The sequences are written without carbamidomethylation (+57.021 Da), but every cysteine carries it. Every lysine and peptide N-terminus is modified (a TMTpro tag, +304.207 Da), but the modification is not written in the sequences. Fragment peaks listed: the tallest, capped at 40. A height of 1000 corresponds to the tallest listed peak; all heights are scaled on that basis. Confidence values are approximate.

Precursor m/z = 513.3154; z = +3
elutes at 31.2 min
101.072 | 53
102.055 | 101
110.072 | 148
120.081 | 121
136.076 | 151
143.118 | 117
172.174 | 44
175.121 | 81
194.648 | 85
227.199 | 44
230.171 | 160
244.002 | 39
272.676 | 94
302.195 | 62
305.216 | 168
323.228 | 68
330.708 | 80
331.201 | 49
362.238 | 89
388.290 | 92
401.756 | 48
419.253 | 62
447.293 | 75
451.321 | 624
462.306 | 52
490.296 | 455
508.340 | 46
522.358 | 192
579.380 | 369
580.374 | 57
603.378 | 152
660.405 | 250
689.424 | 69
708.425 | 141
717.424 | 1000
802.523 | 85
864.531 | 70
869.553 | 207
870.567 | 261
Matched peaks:
ion	m/z
y1+	451.321
y2+	522.358
y3+	579.380
y4+	708.425
b1+	362.238
b2+	490.296
b3+	603.378
b4+	660.405
b5+	717.424
a2+	462.306
a5+	689.424
immonium Q	101.072
immonium E	102.055
cleaved tag	305.216
Suggested sequence: GQLGGIEGAK (firm)
Elemental formula: C55[13C]14H118N14[15N]4O20
Bond coverage: 9 of 9
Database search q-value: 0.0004

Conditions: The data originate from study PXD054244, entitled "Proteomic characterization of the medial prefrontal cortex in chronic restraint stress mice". Source species: Mus musculus. Sample details: material: medial prefrontal cortex. The digest was prepared with trypsin. The peptides were measured on Orbitrap Fusion Lumos.